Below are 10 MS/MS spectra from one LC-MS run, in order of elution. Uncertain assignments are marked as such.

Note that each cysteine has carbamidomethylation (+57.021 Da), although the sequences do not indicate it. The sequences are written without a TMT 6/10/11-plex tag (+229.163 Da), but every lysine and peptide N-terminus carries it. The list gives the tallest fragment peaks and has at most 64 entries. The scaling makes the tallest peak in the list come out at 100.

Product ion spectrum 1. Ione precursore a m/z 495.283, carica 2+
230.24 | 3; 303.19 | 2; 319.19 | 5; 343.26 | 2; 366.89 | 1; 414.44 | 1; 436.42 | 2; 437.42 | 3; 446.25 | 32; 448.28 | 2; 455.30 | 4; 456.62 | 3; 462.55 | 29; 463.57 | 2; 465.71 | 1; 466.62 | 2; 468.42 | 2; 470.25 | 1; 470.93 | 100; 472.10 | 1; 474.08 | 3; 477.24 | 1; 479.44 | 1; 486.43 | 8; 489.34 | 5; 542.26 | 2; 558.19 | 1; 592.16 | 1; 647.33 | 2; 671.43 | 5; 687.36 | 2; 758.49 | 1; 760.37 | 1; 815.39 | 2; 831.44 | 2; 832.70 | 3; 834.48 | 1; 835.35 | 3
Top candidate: LAQESGR [fairly confident, 85%]
Explained intensity: 9%
Bond coverage: 2 of 6
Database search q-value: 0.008
Annotated peaks:
230.24 | 3 (?); 303.19 | 2 (?); 319.19 | 5 (y3); 343.26 | 2 (?); 366.89 | 1 (?); 414.44 | 1 (?); 436.42 | 2 (?); 437.42 | 3 (?); 446.25 | 32 (?); 448.28 | 2 (?); 455.30 | 4 (?); 456.62 | 3 (?); 462.55 | 29 (?); 463.57 | 2 (?); 465.71 | 1 (?); 466.62 | 2 (?); 468.42 | 2 (?); 470.25 | 1 (?); 470.93 | 100 (?); 472.10 | 1 (?); 474.08 | 3 (?); 477.24 | 1 (?); 479.44 | 1 (?); 486.43 | 8 (precursor-H2O^2+); 489.34 | 5 (?); 542.26 | 2 (?); 558.19 | 1 (?); 592.16 | 1 (?); 647.33 | 2 (y6); 671.43 | 5 (b4); 687.36 | 2 (?); 758.49 | 1 (?); 760.37 | 1 (?); 815.39 | 2 (?); 831.44 | 2 (?); 832.70 | 3 (?); 834.48 | 1 (?); 835.35 | 3 (?)

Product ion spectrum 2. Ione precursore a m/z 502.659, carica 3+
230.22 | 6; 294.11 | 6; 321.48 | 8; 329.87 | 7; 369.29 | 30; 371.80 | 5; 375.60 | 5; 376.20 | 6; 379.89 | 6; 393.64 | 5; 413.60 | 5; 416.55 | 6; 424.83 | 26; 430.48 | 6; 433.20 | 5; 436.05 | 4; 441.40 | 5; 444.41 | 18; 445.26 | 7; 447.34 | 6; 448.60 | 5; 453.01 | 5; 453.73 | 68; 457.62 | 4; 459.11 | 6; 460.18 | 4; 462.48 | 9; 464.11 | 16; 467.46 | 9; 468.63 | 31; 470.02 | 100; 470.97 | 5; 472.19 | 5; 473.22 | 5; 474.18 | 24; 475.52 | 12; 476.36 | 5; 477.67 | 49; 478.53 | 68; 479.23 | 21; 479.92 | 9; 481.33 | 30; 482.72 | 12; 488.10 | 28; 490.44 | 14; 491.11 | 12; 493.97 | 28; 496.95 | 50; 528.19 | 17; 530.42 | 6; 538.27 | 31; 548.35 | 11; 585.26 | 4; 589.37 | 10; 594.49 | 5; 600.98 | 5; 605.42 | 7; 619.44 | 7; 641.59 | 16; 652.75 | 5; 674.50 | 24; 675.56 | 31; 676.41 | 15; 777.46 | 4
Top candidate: KAAGTATAK [fairly confident, 95%]
Explained intensity: 14%
Bond coverage: 6 of 8
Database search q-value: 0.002
Annotated peaks:
230.22 | 6 (?); 294.11 | 6 (?); 321.48 | 8 (?); 329.87 | 7 (?); 369.29 | 30 (?); 371.80 | 5 (?); 375.60 | 5 (?); 376.20 | 6 (y1); 379.89 | 6 (?); 393.64 | 5 (?); 413.60 | 5 (?); 416.55 | 6 (?); 424.83 | 26 (y7^2+); 430.48 | 6 (?); 433.20 | 5 (?); 436.05 | 4 (?); 441.40 | 5 (?); 444.41 | 18 (b5^2+); 445.26 | 7 (?); 447.34 | 6 (y2); 448.60 | 5 (?); 453.01 | 5 (?); 453.73 | 68 (?); 457.62 | 4 (?); 459.11 | 6 (?); 460.18 | 4 (?); 462.48 | 9 (?); 464.11 | 16 (?); 467.46 | 9 (?); 468.63 | 31 (?); 470.02 | 100 (?); 470.97 | 5 (?); 472.19 | 5 (?); 473.22 | 5 (?); 474.18 | 24 (?); 475.52 | 12 (?); 476.36 | 5 (?); 477.67 | 49 (?); 478.53 | 68 (?); 479.23 | 21 (?); 479.92 | 9 (b6^2+); 481.33 | 30 (?); 482.72 | 12 (?); 488.10 | 28 (?); 490.44 | 14 (?); 491.11 | 12 (?); 493.97 | 28 (?); 496.95 | 50 (precursor-H2O^3+); 528.19 | 17 (?); 530.42 | 6 (?); 538.27 | 31 (?); 548.35 | 11 (y3); 585.26 | 4 (?); 589.37 | 10 (?); 594.49 | 5 (?); 600.98 | 5 (?); 605.42 | 7 (?); 619.44 | 7 (y4); 641.59 | 16 (?); 652.75 | 5 (?); 674.50 | 24 (?); 675.56 | 31 (?); 676.41 | 15 (?); 777.46 | 4 (y6)

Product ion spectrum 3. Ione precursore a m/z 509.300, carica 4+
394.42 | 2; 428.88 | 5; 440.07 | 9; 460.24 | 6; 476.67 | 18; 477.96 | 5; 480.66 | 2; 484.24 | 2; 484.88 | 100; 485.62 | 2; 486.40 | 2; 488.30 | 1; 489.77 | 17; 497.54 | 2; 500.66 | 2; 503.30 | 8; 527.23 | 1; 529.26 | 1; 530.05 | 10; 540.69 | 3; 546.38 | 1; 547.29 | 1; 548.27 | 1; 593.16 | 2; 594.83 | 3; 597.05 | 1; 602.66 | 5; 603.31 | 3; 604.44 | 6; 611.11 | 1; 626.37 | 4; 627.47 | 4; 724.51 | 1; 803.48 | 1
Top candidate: unassigned

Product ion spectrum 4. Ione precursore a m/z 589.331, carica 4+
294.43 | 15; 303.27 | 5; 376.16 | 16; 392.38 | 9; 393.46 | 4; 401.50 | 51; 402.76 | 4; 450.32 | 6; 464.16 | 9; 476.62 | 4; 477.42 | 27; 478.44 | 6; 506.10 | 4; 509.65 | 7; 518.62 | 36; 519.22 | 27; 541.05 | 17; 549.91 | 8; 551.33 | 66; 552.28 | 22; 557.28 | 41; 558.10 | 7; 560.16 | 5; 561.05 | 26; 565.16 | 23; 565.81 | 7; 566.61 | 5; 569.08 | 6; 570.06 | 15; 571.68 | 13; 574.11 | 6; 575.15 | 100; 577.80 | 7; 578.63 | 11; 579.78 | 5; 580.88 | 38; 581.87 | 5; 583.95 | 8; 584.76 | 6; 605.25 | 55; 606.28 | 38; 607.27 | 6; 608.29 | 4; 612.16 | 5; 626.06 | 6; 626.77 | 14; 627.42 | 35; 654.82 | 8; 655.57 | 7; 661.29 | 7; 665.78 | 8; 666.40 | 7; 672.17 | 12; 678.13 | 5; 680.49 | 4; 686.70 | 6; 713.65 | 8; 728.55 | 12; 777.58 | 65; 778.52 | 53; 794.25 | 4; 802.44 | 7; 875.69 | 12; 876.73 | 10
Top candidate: none found

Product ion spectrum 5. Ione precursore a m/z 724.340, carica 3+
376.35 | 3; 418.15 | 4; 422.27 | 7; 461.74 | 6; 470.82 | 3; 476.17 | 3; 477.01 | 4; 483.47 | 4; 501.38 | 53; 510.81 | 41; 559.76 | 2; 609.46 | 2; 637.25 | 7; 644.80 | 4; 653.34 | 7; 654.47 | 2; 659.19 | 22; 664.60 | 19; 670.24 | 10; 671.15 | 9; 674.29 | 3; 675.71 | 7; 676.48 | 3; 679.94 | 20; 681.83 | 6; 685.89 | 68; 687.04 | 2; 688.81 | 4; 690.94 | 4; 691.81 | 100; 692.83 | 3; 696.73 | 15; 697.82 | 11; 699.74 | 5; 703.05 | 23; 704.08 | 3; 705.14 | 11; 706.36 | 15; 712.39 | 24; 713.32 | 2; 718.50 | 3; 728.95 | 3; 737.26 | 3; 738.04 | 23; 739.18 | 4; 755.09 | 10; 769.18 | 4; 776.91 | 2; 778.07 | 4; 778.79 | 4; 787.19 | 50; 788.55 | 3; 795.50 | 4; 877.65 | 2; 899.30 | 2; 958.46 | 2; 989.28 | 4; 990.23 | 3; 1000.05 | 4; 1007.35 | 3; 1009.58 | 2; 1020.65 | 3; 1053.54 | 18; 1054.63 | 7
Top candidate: TST(ph)PVRS(ph)PGGSTMM(ox)K [tentative, 45%]; alternatively TST(ph)PVRS(ph)PGGSTM(ox)MK [tentative, 40%]; alternatively TS(ph)TPVRS(ph)PGGSTM(ox)MK [doubtful, 5%]
The doubt is over which residue is modified.
Annotated peaks (first sequence):
376.35 | 3 (y1); 418.15 | 4 (b2); 422.27 | 7 (?); 461.74 | 6 (?); 470.82 | 3 (?); 476.17 | 3 (?); 477.01 | 4 (?); 483.47 | 4 (?); 501.38 | 53 (b3-H3PO4); 510.81 | 41 (b7-H3PO4^2+); 559.76 | 2 (?); 609.46 | 2 (?); 637.25 | 7 (?); 644.80 | 4 (?); 653.34 | 7 (?); 654.47 | 2 (?); 659.19 | 22 (?); 664.60 | 19 (?); 670.24 | 10 (?); 671.15 | 9 (?); 674.29 | 3 (?); 675.71 | 7 (?); 676.48 | 3 (?); 679.94 | 20 (y10-H2O^2+); 681.83 | 6 (?); 685.89 | 68 (?); 687.04 | 2 (?); 688.81 | 4 (?); 690.94 | 4 (?); 691.81 | 100 (precursor-H3PO4^3+); 692.83 | 3 (?); 696.73 | 15 (?); 697.82 | 11 (?); 699.74 | 5 (?); 703.05 | 23 (?); 704.08 | 3 (?); 705.14 | 11 (?); 706.36 | 15 (?); 712.39 | 24 (?); 713.32 | 2 (?); 718.50 | 3 (?); 728.95 | 3 (?); 737.26 | 3 (?); 738.04 | 23 (?); 739.18 | 4 (?); 755.09 | 10 (?); 769.18 | 4 (?); 776.91 | 2 (?); 778.07 | 4 (?); 778.79 | 4 (?); 787.19 | 50 (y12^2+); 788.55 | 3 (?); 795.50 | 4 (b5); 877.65 | 2 (?); 899.30 | 2 (?); 958.46 | 2 (?); 989.28 | 4 (?); 990.23 | 3 (?); 1000.05 | 4 (?); 1007.35 | 3 (?); 1009.58 | 2 (?); 1020.65 | 3 (?); 1053.54 | 18 (y8); 1054.63 | 7 (y8 iso1)

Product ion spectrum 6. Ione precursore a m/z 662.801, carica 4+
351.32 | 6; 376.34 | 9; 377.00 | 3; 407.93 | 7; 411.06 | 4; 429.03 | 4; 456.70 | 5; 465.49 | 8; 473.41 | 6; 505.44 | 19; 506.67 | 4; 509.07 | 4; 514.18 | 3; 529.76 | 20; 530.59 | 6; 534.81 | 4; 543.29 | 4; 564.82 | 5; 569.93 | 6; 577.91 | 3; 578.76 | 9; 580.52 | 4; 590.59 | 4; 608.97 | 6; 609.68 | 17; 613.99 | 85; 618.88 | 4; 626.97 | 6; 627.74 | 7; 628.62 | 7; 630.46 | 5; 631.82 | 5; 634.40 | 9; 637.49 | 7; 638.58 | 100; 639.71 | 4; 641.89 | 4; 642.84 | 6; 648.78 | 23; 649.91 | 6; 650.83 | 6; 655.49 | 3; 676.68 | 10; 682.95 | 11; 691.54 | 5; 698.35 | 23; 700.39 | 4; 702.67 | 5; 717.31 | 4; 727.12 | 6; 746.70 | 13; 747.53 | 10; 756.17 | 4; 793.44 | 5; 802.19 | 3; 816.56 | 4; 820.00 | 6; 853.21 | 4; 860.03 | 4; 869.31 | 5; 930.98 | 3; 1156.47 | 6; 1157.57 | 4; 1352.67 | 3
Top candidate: ASLS(ph)PM(ox)DEPVPDSES(ph)PVEK [tentative, 55%]; alternatively ASLS(ph)PM(ox)DEPVPDS(ph)ESPVEK [doubtful, 15%]; alternatively AS(ph)LSPM(ox)DEPVPDSES(ph)PVEK [doubtful, 15%]
The doubt is over which residue is modified.
Annotated peaks (first sequence):
351.32 | 6 (?); 376.34 | 9 (y1); 377.00 | 3 (?); 407.93 | 7 (?); 411.06 | 4 (?); 429.03 | 4 (?); 456.70 | 5 (?); 465.49 | 8 (b7-H3PO4^2+); 473.41 | 6 (a3); 505.44 | 19 (y2); 506.67 | 4 (?); 509.07 | 4 (?); 514.18 | 3 (?); 529.76 | 20 (b8-H3PO4^2+); 530.59 | 6 (?); 534.81 | 4 (?); 543.29 | 4 (?); 564.82 | 5 (?); 569.93 | 6 (?); 577.91 | 3 (?); 578.76 | 9 (b9-H3PO4^2+ or b8^2+); 580.52 | 4 (?); 590.59 | 4 (?); 608.97 | 6 (?); 609.68 | 17 (?); 613.99 | 85 (?); 618.88 | 4 (?); 626.97 | 6 (?); 627.74 | 7 (?); 628.62 | 7 (?); 630.46 | 5 (?); 631.82 | 5 (?); 634.40 | 9 (?); 637.49 | 7 (?); 638.58 | 100 (precursor-H3PO4^4+); 639.71 | 4 (?); 641.89 | 4 (?); 642.84 | 6 (?); 648.78 | 23 (y9^2+); 649.91 | 6 (?); 650.83 | 6 (?); 655.49 | 3 (?); 676.68 | 10 (b11-H3PO4^2+ or b10^2+); 682.95 | 11 (?); 691.54 | 5 (?); 698.35 | 23 (y10^2+); 700.39 | 4 (?); 702.67 | 5 (?); 717.31 | 4 (?); 727.12 | 6 (?); 746.70 | 13 (y11^2+); 747.53 | 10 (?); 756.17 | 4 (?); 793.44 | 5 (?); 802.19 | 3 (?); 816.56 | 4 (?); 820.00 | 6 (y13-H3PO4^2+); 853.21 | 4 (?); 860.03 | 4 (?); 869.31 | 5 (?); 930.98 | 3 (?); 1156.47 | 6 (b8); 1157.57 | 4 (b8 iso1); 1352.67 | 3 (b10)

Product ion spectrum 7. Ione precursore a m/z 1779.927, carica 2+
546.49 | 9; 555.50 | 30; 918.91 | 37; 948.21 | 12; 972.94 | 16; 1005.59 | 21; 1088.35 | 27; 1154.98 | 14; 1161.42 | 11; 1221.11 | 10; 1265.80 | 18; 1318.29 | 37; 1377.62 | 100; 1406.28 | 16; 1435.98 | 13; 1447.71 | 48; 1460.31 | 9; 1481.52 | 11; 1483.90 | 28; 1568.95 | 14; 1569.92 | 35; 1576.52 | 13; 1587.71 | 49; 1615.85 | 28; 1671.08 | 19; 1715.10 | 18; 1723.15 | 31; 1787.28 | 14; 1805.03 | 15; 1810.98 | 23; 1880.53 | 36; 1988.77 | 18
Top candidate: none found

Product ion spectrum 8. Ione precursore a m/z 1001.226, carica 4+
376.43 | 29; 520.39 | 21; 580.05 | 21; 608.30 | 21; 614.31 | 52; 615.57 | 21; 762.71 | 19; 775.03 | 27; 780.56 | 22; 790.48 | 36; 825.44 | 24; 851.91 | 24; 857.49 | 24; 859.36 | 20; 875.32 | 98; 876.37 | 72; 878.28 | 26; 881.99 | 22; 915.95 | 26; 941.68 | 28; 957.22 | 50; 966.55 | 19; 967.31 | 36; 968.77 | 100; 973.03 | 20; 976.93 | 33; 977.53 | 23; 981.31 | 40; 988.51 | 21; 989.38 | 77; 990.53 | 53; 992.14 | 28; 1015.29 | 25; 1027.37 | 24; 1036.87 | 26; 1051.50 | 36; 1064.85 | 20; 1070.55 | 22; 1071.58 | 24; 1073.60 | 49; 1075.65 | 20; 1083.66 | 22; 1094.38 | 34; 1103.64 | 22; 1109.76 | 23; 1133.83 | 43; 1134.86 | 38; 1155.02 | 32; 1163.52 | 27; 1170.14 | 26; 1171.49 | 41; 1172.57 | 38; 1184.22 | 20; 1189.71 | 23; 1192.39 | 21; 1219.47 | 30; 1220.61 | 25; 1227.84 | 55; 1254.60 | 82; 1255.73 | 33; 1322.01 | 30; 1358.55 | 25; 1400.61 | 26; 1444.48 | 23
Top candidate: AELAPETTET(ph)PVET(ph)PETVQATDLSLNPEEGSK [doubtful, 35%]; alternatively AELAPETT(ph)ETPVET(ph)PETVQATDLSLNPEEGSK [doubtful, 10%]; alternatively AELAPETTET(ph)PVETPET(ph)VQATDLSLNPEEGSK [doubtful, 10%]; alternatively AELAPET(ph)TETPVET(ph)PETVQATDLSLNPEEGSK [doubtful, 5%]
The doubt is over which residue is modified.
Annotated peaks (first sequence):
376.43 | 29 (?); 520.39 | 21 (?); 580.05 | 21 (?); 608.30 | 21 (?); 614.31 | 52 (b4); 615.57 | 21 (?); 762.71 | 19 (?); 775.03 | 27 (?); 780.56 | 22 (?); 790.48 | 36 (?); 825.44 | 24 (?); 851.91 | 24 (?); 857.49 | 24 (?); 859.36 | 20 (y14^2+); 875.32 | 98 (y6); 876.37 | 72 (?); 878.28 | 26 (?); 881.99 | 22 (?); 915.95 | 26 (?); 941.68 | 28 (?); 957.22 | 50 (?); 966.55 | 19 (?); 967.31 | 36 (?); 968.77 | 100 (?); 973.03 | 20 (?); 976.93 | 33 (precursor-H3PO4^4+); 977.53 | 23 (?); 981.31 | 40 (?); 988.51 | 21 (?); 989.38 | 77 (y7); 990.53 | 53 (y7 iso1); 992.14 | 28 (?); 1015.29 | 25 (?); 1027.37 | 24 (?); 1036.87 | 26 (?); 1051.50 | 36 (?); 1064.85 | 20 (?); 1070.55 | 22 (?); 1071.58 | 24 (?); 1073.60 | 49 (?); 1075.65 | 20 (?); 1083.66 | 22 (?); 1094.38 | 34 (b18-H3PO4^2+); 1103.64 | 22 (?); 1109.76 | 23 (?); 1133.83 | 43 (?); 1134.86 | 38 (?); 1155.02 | 32 (?); 1163.52 | 27 (y19^2+); 1170.14 | 26 (?); 1171.49 | 41 (b9); 1172.57 | 38 (b9 iso1); 1184.22 | 20 (?); 1189.71 | 23 (?); 1192.39 | 21 (?); 1219.47 | 30 (?); 1220.61 | 25 (?); 1227.84 | 55 (y20^2+); 1254.60 | 82 (b10-H3PO4); 1255.73 | 33 (b10-H3PO4 iso1); 1322.01 | 30 (?); 1358.55 | 25 (b23-H3PO4^2+); 1400.61 | 26 (y11-NH3); 1444.48 | 23 (?)

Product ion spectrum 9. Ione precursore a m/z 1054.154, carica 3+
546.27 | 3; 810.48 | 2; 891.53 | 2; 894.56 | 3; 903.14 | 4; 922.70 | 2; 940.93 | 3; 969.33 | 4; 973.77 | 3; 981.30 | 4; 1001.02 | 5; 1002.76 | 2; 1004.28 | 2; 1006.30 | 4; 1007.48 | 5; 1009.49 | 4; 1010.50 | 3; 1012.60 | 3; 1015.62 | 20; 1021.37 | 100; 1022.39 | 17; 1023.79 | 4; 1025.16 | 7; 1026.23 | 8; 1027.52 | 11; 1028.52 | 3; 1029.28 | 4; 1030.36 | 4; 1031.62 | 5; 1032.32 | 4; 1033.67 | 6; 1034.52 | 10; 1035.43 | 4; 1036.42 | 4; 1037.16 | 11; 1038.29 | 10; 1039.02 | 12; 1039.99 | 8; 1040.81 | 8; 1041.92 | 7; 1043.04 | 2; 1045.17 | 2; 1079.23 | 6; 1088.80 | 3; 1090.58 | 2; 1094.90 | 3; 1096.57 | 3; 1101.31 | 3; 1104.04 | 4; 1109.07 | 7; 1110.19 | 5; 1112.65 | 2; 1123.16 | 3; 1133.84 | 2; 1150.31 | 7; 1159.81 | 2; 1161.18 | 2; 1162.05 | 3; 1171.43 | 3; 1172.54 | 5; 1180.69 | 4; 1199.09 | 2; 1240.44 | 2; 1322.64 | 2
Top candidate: unassigned

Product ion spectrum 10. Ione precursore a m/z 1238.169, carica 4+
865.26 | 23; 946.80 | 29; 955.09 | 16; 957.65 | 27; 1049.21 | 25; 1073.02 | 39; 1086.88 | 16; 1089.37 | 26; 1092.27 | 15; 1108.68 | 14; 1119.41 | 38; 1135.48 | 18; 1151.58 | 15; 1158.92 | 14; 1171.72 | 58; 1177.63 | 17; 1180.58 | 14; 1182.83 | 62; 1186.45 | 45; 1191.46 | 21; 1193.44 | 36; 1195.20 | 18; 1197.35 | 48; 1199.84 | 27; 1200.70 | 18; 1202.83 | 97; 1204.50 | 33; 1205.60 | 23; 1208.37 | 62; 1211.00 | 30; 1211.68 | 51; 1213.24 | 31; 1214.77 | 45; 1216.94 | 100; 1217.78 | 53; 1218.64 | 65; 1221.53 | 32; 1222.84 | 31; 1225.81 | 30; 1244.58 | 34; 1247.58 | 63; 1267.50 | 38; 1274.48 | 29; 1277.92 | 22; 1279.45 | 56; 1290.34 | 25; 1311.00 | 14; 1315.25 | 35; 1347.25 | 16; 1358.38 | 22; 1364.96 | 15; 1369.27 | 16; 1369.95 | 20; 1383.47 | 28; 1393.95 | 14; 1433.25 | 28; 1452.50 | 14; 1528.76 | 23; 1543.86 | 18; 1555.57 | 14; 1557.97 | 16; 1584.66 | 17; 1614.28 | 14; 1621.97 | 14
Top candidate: no peptide assigned

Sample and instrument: The analysed material came from Mus musculus. Striatum lysed in RIPA, acetone precipitated, reduced/alkylated, trypsin digested, TMT labelled and pooled; phosphopeptides enriched with Fe-NTA; nanoLC on PepMap C18 (240 min gradient), Orbitrap Fusion SPS-MS3. Recorded for this sample: material: striatum; treatment: L-DOPA; extract: phosphopeptide enrichment (Fe-NTA). For digestion, trypsin was used. Instrument = Orbitrap Fusion; fragmentation = CID. MS2 resolution: low (0.5 m/z tolerance).